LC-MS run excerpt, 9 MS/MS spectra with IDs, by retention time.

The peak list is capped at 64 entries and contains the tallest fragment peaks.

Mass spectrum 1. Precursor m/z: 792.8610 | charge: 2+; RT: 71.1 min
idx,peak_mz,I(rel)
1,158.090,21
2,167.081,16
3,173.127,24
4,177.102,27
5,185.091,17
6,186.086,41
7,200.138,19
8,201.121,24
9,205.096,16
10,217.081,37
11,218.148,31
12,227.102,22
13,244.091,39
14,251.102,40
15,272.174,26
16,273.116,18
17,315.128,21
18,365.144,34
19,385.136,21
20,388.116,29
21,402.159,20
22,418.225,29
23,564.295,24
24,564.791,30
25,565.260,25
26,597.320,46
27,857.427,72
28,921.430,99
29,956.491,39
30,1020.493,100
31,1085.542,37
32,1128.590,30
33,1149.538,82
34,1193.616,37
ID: YSNAEVDQLM(ox)AEAK
Reliability: 0.99
Mass error: -4.0 ppm
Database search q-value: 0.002
Order taken from the database: Y1-S2, D7-L9, A11-E12, A13-K14
What each peak is: y9 at 1020.493, y8 at 921.430, y10 at 1149.538, y8-CH4SO at 857.427, b2 at 251.102, y10-CH4SO at 1085.542, b3 at 365.144, y2 at 218.148, y4 at 418.225, y5 at 565.260, y2-NH3 at 201.121, internal-NAE at 315.128, internal-SNAE at 402.159, y2-H2O at 200.138, internal-SNA at 273.116

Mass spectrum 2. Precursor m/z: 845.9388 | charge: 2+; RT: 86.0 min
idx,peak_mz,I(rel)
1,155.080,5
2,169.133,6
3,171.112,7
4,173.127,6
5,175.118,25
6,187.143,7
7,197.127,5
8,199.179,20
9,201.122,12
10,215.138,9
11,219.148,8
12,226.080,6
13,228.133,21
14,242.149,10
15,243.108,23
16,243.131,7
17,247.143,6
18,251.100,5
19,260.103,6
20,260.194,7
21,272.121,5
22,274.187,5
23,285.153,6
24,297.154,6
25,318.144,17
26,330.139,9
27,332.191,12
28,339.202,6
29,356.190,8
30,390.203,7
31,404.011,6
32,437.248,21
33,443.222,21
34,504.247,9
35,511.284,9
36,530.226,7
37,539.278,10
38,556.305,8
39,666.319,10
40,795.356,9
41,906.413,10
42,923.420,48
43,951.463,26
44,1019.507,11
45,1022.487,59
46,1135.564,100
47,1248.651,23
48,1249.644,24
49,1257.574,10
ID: LSNQILVQENDYVR
Reliability: 0.99
Mass error: -3.3 ppm
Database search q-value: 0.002
Order taken from the database: L1-S2, N3-Q4, N10-D11
What each peak is: y9 at 1135.564, y8 at 1022.487, y7 at 923.420, y1 at 175.118, y10+i at 1249.644, internal-NQ at 243.108, y10 at 1248.651, internal-VQ at 228.133, y3 at 437.248, b4 at 443.222, b2 at 201.122, internal-QI at 242.149, b5-NH3 at 539.278, y5 at 666.319, y6 at 795.356, internal-SNQ at 330.139, b5 at 556.305, internal-NQI at 356.190, a2 at 173.127, b3-H2O at 297.154, y2 at 274.187

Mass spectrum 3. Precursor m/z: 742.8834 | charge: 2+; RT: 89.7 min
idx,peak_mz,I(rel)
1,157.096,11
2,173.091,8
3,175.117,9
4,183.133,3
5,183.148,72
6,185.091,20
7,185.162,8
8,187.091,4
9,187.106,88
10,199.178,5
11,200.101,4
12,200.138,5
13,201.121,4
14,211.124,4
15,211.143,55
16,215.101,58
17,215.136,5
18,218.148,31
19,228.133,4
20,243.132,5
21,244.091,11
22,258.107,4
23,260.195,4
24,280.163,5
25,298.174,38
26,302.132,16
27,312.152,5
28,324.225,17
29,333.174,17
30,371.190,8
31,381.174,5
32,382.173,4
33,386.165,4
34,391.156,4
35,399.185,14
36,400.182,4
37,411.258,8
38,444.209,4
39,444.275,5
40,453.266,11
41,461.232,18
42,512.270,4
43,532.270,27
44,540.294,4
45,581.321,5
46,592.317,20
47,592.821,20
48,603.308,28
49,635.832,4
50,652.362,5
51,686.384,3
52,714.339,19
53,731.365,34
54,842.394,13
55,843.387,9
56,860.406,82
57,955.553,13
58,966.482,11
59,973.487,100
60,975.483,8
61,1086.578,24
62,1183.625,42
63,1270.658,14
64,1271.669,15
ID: DVSPIIEQAAQDAK
Reliability: 0.99
Mass error: +0.3 ppm
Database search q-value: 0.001
Order taken from the database: D1-V2, A13-K14
What each peak is: y9 at 973.487, a2 at 187.106, y8 at 860.406, internal-PI-CO at 183.148, b2 at 215.101, internal-PI at 211.143, y11 at 1183.625, internal-SPI at 298.174, y7 at 731.365, y2 at 218.148, y6 at 603.308, y5 at 532.270, y10 at 1086.578, y11²⁺+i at 592.821, y11²⁺ at 592.317, internal-SP at 185.091, y7-NH3 at 714.339, y4 at 461.232, y3 at 333.174, internal-PII at 324.225, b3 at 302.132, y12+i at 1271.669, b4 at 399.185, y12 at 1270.658, y8-H2O at 842.394, internal-SP-CO at 157.096, internal-PIIE at 453.266, internal-QD at 244.091, y8-NH3 at 843.387, a4 at 371.190, internal-SPII at 411.258, internal-SPI-H2O at 280.163, y2-H2O at 200.138, b4-H2O at 381.174, internal-PIIEQA at 652.362, internal-IE-CO at 215.136, internal-IE at 243.132, y4-NH3 at 444.209, y2-NH3 at 201.121, internal-EQAA at 400.182, internal-QA at 200.101, internal-AAQD at 386.165, y12²⁺ at 635.832, internal-EQ at 258.107, b5 at 512.270

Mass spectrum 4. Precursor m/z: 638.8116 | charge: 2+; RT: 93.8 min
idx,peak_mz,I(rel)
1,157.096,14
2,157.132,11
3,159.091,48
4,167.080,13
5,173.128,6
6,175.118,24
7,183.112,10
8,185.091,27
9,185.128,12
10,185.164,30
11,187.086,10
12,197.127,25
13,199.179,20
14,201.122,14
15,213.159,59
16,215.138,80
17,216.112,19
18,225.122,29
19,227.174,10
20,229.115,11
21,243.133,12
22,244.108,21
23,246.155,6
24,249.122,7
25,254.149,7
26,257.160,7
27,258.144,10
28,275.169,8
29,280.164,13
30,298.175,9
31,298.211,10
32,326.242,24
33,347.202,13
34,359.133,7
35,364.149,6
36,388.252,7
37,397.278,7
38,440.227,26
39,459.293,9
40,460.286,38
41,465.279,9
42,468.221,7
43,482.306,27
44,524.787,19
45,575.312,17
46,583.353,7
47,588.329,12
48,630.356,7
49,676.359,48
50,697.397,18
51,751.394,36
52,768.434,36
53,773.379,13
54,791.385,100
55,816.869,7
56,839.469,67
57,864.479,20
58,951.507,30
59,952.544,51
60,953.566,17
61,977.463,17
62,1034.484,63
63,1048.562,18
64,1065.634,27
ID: ELGWDTDLTAR
Reliability: 0.99
Mass error: -0.7 ppm
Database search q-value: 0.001
Order taken from the database: E1-L2
What each peak is: y7 at 791.385, a2 at 215.138, y9 at 1034.484, Imm-W at 159.091, y6 at 676.359, y4 at 460.286, b2-H2O at 225.122, y1 at 175.118, y5 at 575.312, y8 at 977.463, y3 at 347.202, y7-H2O at 773.379, b2 at 243.133, internal-GWD at 359.133, b4-H2O at 468.221, y2 at 246.155

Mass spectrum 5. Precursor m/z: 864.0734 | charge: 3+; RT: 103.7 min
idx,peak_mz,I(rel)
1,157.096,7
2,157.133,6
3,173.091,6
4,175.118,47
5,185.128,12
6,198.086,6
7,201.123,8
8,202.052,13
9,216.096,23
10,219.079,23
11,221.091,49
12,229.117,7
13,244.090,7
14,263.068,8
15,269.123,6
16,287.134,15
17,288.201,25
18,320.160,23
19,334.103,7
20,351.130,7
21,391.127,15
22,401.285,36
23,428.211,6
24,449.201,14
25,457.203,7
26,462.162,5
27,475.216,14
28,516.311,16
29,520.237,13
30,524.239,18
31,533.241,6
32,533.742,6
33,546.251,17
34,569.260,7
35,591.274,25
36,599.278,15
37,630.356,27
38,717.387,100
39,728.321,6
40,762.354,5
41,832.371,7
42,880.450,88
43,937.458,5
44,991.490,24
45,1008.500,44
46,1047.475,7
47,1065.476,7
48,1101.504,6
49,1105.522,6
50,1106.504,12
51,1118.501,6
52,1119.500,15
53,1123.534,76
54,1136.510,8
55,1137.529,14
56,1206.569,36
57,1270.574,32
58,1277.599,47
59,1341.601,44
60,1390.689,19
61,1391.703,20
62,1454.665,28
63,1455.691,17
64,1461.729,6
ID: YGVEAASTANTALAM(ox)DQYSNDLLR
Reliability: 0.99
Mass error: -1.3 ppm
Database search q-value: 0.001
Order taken from the database: Y1-G2, S7-T11
What each peak is: y6 at 717.387, y7 at 880.450, y9 at 1123.534, b2 at 221.091, y11-CH4SO at 1277.599, y1 at 175.118, y11 at 1341.601, y8 at 1008.500, y10-CH4SO at 1206.569, y3 at 401.285, y10 at 1270.574, y5 at 630.356, b6 at 591.274, y2 at 288.201, y8-NH3 at 991.490, internal-NT at 216.096, b3 at 320.160, internal-AM(ox) at 219.079, y12-CH4SO+i at 1391.703, y12-CH4SO at 1390.689, y4 at 516.311, b12-NH3 at 1119.500, internal-TAN at 287.134, internal-M(ox)DQ at 391.127, b4 at 449.201, b5 at 520.237, internal-AL at 185.128, y9-NH3 at 1106.504, internal-VE-CO at 201.123, internal-M(ox)D at 263.068, b12 at 1136.510, b9-H2O at 832.371, internal-GV at 157.096, b11 at 1065.476, b11-H2O at 1047.475, internal-DQ at 244.090, internal-AM(ox)D at 334.103, internal-VE at 229.117, internal-NT-H2O at 198.086, internal-TA at 173.091, b12-H2O at 1118.501, internal-AL-CO at 157.133, internal-TAN-H2O at 269.123, y13-CH4SO at 1461.729, y9-H2O at 1105.522, internal-AM(ox)DQ at 462.162

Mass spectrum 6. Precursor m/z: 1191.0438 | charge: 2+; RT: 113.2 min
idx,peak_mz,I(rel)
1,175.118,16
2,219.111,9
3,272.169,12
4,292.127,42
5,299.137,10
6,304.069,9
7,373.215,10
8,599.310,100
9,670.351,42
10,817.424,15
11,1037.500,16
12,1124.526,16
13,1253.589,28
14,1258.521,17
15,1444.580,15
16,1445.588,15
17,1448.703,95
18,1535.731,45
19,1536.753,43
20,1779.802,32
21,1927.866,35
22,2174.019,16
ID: AGYYFDESPVQSGYFAPETPR
Reliability: 0.99
Mass error: +3.5 ppm
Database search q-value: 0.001
Order taken from the database: A1-Y3, Y4-F5, D6-E7, P9-Q11, G13-F15, P17-E18
What each peak is: y5 at 599.310, y13 at 1448.703, y14 at 1535.731, b3 at 292.127, y6 at 670.351, y16 at 1779.802, y10 at 1124.526, y9 at 1037.500, y1 at 175.118, y2 at 272.169, y3 at 373.215, internal-FA at 219.111

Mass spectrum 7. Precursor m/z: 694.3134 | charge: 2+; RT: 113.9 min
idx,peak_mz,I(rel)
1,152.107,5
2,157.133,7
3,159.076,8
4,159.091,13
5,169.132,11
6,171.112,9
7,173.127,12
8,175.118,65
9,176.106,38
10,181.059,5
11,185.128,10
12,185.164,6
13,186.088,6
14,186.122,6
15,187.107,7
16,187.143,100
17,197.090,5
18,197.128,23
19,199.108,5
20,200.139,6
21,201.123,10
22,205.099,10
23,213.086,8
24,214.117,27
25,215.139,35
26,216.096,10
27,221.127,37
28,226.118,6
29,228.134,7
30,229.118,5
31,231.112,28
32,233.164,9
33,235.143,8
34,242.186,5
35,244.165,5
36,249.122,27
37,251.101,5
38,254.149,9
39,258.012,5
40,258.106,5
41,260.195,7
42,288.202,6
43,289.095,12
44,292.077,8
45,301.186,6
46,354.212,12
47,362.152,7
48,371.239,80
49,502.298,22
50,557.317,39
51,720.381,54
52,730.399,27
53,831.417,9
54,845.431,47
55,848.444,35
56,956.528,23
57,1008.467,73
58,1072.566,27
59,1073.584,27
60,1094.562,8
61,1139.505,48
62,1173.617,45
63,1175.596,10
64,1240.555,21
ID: FTMC(cam)QYWPVR
Reliability: 0.90
Mass error: -6.5 ppm
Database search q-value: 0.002
Order taken from the database: P8-V9
What each peak is: y3 at 371.239, y7 at 1008.467, y1 at 175.118, y5 at 720.381, y8 at 1139.505, y4 at 557.317, a2 at 221.127, y6 at 848.444, b2-H2O at 231.112, b2 at 249.122, internal-PV at 197.128, y9 at 1240.555, Imm-W at 159.091, internal-C(cam)Q at 289.095, y3-NH3 at 354.212, internal-PV-CO at 169.132, y6-NH3 at 831.417, internal-MC(cam) at 292.077, b3-H2O at 362.152

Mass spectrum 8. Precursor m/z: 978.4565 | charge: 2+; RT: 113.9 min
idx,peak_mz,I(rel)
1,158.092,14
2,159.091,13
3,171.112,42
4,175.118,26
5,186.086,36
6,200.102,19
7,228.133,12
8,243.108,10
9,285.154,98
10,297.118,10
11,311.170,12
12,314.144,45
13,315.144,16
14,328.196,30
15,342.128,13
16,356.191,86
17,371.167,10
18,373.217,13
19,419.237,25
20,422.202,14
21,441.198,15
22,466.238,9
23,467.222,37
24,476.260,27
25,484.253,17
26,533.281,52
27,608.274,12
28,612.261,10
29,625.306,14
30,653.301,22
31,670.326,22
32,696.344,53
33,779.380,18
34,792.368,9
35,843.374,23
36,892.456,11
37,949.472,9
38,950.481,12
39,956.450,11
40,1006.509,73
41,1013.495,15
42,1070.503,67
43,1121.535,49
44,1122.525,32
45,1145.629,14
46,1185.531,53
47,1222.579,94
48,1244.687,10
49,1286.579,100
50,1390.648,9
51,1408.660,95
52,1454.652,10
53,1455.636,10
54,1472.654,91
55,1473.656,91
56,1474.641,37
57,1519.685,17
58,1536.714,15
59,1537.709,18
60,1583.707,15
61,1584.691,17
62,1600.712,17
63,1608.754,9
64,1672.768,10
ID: GLNAQWTDGGLM(ox)YGGPFR
Reliability: 0.99
Mass error: -0.6 ppm
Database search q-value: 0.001
Order taken from the database: G1-L2, G9-L11, P16-F17
What each peak is: y12 at 1286.579, b3 at 285.154, y13-CH4SO at 1408.660, y12-CH4SO at 1222.579, y13+i at 1473.656, y13 at 1472.654, b4 at 356.191, y10-CH4SO at 1006.509, y10 at 1070.503, y11 at 1185.531, y6 at 696.344, y5 at 533.281, y11-CH4SO at 1121.535, internal-NAQ at 314.144, b2 at 171.112, b5-NH3 at 467.222, internal-NA at 186.086, a4 at 328.196, y4 at 476.260, y1 at 175.118, y3 at 419.237, y7 at 843.374, b6-NH3 at 653.301, b6 at 670.326, internal-AQ at 200.102, y14-CH4SO+i at 1537.709, y7-CH4SO at 779.380, b5 at 484.253, y14 at 1600.712, internal-QW at 315.144, y14-CH4SO at 1536.714, y1-NH3 at 158.092, Imm-W at 159.091, internal-LN at 228.133, y13-NH3 at 1455.636, y13-H2O at 1454.652, b5-H2O at 466.238

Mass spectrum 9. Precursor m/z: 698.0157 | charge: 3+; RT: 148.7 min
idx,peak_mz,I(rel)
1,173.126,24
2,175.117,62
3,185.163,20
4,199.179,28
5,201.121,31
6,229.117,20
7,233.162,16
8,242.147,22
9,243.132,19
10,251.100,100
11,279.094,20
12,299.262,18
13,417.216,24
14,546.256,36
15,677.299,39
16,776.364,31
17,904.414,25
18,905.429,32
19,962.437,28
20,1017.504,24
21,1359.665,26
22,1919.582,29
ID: DYGAEAIEILLQVMENQR
Reliability: 0.99
Mass error: -2.6 ppm
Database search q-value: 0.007
Order taken from the database: D1-Y2, G3-I9, N16-Q17
What each peak is: a2 at 251.100, y1 at 175.117, y5 at 677.299, y4 at 546.256, y6 at 776.364, b9 at 962.437, y7 at 904.414, y3 at 417.216, y8 at 1017.504, internal-LQ at 242.147, b2 at 279.094, internal-IE at 243.132

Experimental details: The sample was digested using trypsin. The mass spectrometer was Q Exactive.